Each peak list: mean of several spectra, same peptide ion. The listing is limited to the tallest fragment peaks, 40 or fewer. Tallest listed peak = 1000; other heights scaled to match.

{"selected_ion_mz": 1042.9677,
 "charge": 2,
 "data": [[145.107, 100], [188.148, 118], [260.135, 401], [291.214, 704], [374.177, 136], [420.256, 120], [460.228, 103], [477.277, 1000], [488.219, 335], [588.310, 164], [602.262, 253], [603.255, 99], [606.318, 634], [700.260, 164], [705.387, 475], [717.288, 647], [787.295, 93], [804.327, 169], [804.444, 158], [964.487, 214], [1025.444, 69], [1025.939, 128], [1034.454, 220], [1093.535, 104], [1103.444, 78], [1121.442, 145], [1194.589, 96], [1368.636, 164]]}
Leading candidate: [+144.1021]-DNNNDSSTEC[+57.0215]VVEGEK[+144.1021] (0.99)
Formula: C76[13C]6H133N23[15N]2O36S
Explained intensity: 91%
Bonds covered: 13 of 15
Fragment ions: 145.107: intact tag; 260.135: b1; 291.214: y1; 374.177: b2; 420.256: y2; 460.228: a3; 477.277: y3; 488.219: b3; 588.310: y4-H2O; 602.262: b4; 603.255: b4 isotope; 606.318: y4; 700.260: b5-NH3; 705.387: y5; 717.288: b5; 787.295: b6-NH3; 804.327: b6; 964.487: y7; 1034.454: precursor-NH3 2+; 1093.535: y8; 1121.442: b9; 1368.636: y11

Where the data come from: Organism of origin: Plasmodium falciparum. Precursor fragmentation: HCD.